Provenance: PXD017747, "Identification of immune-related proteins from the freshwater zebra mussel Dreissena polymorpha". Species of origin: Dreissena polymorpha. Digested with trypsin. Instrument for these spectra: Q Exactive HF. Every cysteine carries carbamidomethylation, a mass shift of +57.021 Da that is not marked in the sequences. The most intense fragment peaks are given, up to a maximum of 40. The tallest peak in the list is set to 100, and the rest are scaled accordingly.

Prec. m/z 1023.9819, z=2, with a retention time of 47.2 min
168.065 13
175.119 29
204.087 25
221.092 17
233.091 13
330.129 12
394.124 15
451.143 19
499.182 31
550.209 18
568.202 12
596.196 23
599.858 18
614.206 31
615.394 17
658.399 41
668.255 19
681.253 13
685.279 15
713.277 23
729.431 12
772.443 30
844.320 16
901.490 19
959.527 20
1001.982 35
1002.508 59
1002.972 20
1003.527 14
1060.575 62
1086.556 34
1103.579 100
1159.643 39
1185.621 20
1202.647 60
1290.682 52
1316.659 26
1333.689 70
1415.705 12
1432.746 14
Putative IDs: not identified